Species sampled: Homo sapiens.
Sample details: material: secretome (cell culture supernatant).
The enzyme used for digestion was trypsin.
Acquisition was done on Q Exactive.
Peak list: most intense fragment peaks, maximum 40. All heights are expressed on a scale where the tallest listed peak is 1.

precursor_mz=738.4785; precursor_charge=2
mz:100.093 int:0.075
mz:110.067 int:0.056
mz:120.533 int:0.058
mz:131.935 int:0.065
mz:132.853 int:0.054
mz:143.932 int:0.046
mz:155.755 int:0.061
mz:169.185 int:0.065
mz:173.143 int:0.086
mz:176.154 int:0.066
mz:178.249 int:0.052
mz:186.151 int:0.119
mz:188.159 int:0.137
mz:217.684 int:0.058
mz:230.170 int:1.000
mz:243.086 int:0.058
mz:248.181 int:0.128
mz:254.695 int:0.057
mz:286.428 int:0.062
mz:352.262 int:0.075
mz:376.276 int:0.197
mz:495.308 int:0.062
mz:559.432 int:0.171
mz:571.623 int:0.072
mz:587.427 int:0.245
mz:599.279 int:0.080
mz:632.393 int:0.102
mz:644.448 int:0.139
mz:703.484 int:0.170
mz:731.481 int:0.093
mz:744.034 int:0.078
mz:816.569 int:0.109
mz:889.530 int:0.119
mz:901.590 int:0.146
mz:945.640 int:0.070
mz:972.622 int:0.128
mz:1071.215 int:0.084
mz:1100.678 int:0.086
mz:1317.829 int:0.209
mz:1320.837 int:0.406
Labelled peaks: whole tag 230.170 | y1 376.276 | a1 559.432 | b1 587.427 | y4 632.393 | b2 644.448 | a3 703.484 | b3 731.481 | y7 889.530 | b5 901.590 | b6 972.622 | b7 1100.678
Top hit: (tmt)-K(tmt)GSLGAQK(tmt) (firm)
Molecular formula: C57[13C]12H121N14[15N]3O17
Mass error: -1.0 ppm
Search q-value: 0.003
Taxon: Homo sapiens
Precursor neutral mass: 1474.942 Da
Residues the ladder does not order: none